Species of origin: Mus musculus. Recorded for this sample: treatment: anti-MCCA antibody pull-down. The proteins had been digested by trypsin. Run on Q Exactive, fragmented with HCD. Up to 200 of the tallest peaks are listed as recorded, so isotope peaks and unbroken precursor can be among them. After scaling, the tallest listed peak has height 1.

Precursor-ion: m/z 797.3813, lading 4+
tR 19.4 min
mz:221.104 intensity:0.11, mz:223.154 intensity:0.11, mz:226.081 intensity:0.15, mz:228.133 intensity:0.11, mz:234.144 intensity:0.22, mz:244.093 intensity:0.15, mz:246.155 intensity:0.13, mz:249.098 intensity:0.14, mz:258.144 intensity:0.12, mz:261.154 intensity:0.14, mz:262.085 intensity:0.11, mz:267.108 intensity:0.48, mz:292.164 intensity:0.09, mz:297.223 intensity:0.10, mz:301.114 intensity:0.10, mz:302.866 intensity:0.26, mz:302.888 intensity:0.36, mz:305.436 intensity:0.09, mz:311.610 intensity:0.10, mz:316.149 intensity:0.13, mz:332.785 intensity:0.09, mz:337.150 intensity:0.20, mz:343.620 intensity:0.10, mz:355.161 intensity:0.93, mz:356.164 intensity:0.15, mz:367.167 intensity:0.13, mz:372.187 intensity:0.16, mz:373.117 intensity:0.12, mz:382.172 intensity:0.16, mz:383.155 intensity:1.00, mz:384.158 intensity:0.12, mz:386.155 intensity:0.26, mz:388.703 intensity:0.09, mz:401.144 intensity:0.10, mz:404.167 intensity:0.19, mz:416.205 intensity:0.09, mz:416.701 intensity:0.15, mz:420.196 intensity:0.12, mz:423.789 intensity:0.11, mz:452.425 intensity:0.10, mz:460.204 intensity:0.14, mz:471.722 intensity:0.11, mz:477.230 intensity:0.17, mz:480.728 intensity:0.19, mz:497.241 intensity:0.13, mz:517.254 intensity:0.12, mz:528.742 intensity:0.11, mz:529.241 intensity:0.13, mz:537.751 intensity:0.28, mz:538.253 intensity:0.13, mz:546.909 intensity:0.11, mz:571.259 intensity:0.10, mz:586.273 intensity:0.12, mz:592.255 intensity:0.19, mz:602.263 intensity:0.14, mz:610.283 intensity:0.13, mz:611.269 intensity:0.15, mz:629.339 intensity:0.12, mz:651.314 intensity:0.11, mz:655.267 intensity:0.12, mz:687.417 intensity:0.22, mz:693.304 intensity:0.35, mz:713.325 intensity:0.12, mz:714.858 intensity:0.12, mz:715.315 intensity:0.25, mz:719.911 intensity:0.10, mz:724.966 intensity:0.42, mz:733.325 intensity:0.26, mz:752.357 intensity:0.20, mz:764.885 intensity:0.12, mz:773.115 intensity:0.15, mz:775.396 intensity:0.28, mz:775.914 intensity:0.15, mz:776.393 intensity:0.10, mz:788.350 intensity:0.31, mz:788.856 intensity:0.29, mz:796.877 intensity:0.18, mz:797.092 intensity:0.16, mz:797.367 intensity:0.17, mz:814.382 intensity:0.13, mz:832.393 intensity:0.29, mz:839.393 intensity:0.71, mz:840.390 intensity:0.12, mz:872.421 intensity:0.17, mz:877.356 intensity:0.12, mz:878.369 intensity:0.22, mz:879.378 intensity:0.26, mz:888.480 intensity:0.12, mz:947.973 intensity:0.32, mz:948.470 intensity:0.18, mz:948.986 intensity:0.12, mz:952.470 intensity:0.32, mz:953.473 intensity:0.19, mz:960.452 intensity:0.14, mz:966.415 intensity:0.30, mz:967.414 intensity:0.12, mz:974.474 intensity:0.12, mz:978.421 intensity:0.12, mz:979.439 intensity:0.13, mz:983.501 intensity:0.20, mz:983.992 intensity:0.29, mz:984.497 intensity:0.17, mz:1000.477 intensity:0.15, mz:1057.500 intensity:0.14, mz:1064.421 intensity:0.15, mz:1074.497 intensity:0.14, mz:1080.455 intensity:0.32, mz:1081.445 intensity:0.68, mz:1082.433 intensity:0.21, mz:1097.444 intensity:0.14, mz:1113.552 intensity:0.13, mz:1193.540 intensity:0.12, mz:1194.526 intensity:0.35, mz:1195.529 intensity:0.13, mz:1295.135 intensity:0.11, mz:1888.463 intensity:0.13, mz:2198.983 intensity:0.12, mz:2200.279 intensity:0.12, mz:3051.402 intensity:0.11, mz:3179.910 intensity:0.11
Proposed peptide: EHHLSEVQNM(+15.99)ASEEKLEQVLSSM(+15.99)KENK, probability 0.99
Modified residues: oxidation on M10 and oxidation on M23; Chemical formula: C131H216N38O50S2; Theoretical neutral mass: 3185.4969 Da; Bond coverage: 13 of 26; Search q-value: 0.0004; Protein: Isocitrate dehydrogenase [NAD] subunit, mitochondrial (Idh3b, Q91VA7); Species: Mus musculus; Stretches of unproven order: E1-H2, S5-E6, S12-V19, S22-E25, N26-K27
Assigned peaks:
ion	m/z
b2-H2O	249.10
y2	261.15
b2	267.11
SEV internal	316.15
b6++	367.17
y3-H2O	372.19
b3-H2O	386.16
b3	404.17
b7++	416.70
y7++	420.20
b8-H2O++	471.72
b8++	480.73
b4	517.25
b9-H2O++	528.74
b9-NH3++	529.24
b9++	537.75
b9++ isotope	538.25
b5-H2O	586.27
b10-H2O++	602.26
b10++	611.27
b6-H2O	715.32
b6	733.33
y6	752.36
y7-CH4SO	775.40
y7-CH4SO isotope	776.39
b7-H2O	814.38
b7	832.39
y7	839.39
y7 isotope	840.39
y8-CH4SO	888.48
y16++	947.97
y16++ isotope	948.47
y8	952.47
y8 isotope	953.47
b8	960.45
y17++	983.50
b9	1074.50